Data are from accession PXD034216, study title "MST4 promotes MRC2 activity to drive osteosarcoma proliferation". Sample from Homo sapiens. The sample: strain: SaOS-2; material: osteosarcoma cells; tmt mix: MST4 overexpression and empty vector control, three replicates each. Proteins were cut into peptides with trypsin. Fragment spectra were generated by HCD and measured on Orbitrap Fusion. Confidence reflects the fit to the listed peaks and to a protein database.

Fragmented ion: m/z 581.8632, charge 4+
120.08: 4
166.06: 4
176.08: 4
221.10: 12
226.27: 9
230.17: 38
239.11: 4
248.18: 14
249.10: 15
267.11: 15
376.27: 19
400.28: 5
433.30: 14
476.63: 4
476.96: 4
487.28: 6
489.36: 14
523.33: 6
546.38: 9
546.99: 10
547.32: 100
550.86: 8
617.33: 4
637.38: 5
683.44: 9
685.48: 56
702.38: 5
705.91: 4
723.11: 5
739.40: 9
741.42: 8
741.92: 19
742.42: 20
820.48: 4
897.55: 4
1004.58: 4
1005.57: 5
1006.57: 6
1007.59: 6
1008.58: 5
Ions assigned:
376.27 → y1
489.36 → y2
685.48 → y4
897.55 → y6
476.63 → b6^3
820.48 → b8^2
547.32 → b8^3
230.17 → cleaved tag
476.96 → b6^3+i
Best candidate: (tmt)-QEEK(tmt)PK(tmt)PDPVLK(tmt)
Assignment confidence: strong
Modifications: a TMT 6/10/11-plex tag on the N-terminus, a TMT 6/10/11-plex tag on K4, a TMT 6/10/11-plex tag on K6 and a TMT 6/10/11-plex tag on K12
Chemical formula: C95[13C]16H186N20[15N]4O28
Monoisotopic mass: 2323.4287 Da
Matched intensity: 49%
Bonds covered: 4 of 11
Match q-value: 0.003
Protein: Eukaryotic translation initiation factor 4 gamma 3 (EIF4G3, O43432)
Position in protein: 218-229
Taxon: Homo sapiens
Precursor neutral mass: 2323.424 Da
Order not fixed by the main ion series: Q1-K6, P7-D8, P9-V10